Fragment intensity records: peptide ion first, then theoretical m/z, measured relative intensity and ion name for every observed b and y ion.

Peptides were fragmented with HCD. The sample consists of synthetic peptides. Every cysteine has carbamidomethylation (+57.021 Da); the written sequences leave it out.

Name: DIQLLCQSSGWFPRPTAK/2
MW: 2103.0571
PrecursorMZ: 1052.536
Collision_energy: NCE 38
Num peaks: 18
147.113 6 y1
229.118 41 b2
319.198 3 y3
357.177 100 b3
416.250 16 y4
470.261 28 b4
583.345 4 b5
669.404 40 y6
816.473 22 y7
874.451 5 y15++
1002.552 5 y8
1059.573 18 y9
1146.605 16 y10
1233.637 36 y11
1361.696 26 y12
1521.727 36 y13
1634.811 18 y14
1747.895 8 y15

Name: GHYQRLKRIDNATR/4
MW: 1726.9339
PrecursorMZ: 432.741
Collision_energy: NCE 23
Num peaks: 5
195.088 18 b2
423.233 29 y7++
457.604 12 y11+++
461.247 12 y4
511.958 100 y12+++

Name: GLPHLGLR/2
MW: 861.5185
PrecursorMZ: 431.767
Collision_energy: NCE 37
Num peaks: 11
171.113 6 b2
175.119 22 y1
288.203 3 y2
298.187 100 y5++
345.224 40 y3
346.714 25 y6++
405.224 3 b4
458.309 99 y4
518.309 3 b5
595.367 46 y5
692.420 45 y6